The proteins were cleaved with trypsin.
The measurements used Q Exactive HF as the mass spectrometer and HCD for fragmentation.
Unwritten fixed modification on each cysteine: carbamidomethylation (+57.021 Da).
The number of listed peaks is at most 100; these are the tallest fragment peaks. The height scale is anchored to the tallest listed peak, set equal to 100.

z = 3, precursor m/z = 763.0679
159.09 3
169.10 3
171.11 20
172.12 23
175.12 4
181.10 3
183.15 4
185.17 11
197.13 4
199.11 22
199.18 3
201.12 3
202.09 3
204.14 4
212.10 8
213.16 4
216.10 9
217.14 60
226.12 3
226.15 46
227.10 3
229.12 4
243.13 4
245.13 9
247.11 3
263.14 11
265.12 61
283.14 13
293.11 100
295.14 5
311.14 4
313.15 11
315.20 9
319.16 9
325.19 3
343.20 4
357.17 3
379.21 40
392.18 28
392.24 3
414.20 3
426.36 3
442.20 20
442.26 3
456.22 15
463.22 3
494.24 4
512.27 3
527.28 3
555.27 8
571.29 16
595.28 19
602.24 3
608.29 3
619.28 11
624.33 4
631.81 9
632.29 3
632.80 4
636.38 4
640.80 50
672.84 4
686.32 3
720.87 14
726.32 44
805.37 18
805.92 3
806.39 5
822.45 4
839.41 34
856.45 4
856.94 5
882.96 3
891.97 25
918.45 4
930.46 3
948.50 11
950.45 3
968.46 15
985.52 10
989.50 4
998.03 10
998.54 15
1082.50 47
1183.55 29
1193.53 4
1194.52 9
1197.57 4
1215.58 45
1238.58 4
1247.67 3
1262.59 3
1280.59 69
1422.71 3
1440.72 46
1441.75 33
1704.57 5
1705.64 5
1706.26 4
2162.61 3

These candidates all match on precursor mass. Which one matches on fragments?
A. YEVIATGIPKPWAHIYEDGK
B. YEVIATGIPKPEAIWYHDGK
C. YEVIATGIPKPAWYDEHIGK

YEVIATGIPKPEAIWYHDGK (B). Count the b and y ions that match: 13 for A, 17 for B and 12 for C.

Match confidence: almost certain
Annotation:
204.14 y2
319.16 y3
456.22 y4
619.28 y5
805.37 y6
918.45 y7
1215.58 y10
608.29 y10++
1440.72 y12
720.87 y12++
805.92 y14++
856.45 y15++
891.97 y16++
948.50 y17++
998.03 y18++
293.11 b2
392.18 b3
1197.57 y10-H2O
1422.71 y12-H2O
882.96 y16-H2O++
265.12 a2
343.20 int. IATG
602.24 int. WYHD
636.38 int. PKPEAI
159.09 imm(W)
998.54 y18++ M+1